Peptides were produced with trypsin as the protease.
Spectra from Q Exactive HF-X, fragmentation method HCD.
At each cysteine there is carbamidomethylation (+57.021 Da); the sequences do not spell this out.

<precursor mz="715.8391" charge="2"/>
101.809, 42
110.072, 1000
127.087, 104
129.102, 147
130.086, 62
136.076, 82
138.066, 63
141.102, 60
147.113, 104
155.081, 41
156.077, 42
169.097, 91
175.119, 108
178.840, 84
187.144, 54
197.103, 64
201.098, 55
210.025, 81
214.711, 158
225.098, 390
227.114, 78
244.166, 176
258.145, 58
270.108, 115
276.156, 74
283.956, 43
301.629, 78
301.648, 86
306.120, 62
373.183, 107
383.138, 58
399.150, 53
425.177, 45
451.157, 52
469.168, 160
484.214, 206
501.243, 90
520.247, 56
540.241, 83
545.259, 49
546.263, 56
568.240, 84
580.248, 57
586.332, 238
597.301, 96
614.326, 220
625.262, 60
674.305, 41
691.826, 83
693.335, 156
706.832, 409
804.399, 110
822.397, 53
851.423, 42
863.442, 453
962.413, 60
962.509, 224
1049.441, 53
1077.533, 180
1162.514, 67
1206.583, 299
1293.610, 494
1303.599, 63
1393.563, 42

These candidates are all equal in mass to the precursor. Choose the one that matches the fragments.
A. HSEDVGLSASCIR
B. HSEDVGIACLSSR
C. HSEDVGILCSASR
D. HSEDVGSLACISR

Answer: C (HSEDVGILCSASR).

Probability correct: 0.99
Ion assignments: {"H immonium": 110.072, "y_1+": 175.119, "a_2+": 197.103, "b_2+": 225.098, "b_4-H2O+": 451.157, "b_4+": 469.168, "a_5+": 540.241, "b_5+": 568.240, "y_5+": 580.248, "b_6+": 625.262, "y_6+": 693.335, "precursor-H2O++": 706.832, "b_8+": 851.423, "y_8+": 863.442, "y_9+": 962.509, "y_10+": 1077.533, "y_11+": 1206.583, "y_12+": 1293.610}